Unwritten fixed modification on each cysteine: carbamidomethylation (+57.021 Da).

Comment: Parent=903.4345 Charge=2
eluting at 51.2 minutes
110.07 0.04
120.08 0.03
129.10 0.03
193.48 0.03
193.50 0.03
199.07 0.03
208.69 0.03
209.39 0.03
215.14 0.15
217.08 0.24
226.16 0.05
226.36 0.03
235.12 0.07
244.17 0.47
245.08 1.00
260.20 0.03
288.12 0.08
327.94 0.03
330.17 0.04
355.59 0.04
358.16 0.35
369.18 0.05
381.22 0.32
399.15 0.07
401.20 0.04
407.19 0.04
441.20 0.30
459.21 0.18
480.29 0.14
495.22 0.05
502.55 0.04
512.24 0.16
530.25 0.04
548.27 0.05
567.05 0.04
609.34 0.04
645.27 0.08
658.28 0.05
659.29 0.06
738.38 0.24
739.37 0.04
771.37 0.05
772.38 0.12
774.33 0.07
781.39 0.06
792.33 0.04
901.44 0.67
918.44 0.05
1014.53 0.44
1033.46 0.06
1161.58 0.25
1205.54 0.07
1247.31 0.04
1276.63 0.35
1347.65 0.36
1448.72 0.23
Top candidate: DELTADFLYEEVHPK - 0.99
Mods: none
Monoisotopic mass: 1804.8519 Da
Precursor mass error: +1.4 ppm
Matched intensity: 87%
Bond coverage: 12 of 14
Protein: Twinfilin-1 (TWF1, Q12792)
Location: 301-315
Taxon: Homo sapiens
Neutral mass: 1804.854 Da
Peak labels:
b2	245.08
y7	901.44
y2	244.17
y8	1014.53
y11	1347.65
b3	358.16
y10	1276.63
y3	381.22
b4-H2O	441.20
y9	1161.58
a2	217.08
y6	738.38
y12	1448.72
b4	459.21
b5-H2O	512.24
internal LT	215.14
y4	480.29
y13-H2O(2+)	772.38
internal TAD	288.12
b6	645.27
b7-H2O	774.33
internal HP	235.12
y13(2+)	781.39
internal EEVH	495.22
y2-H2O	226.16
y5	609.34
b5	530.25
b7	792.33
internal LTAD	401.20
a3	330.17
Imm-H	110.07
y1-H2O	129.10
Imm-F	120.08

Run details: The specimen is from Homo sapiens. Ion dissociation was performed by HCD.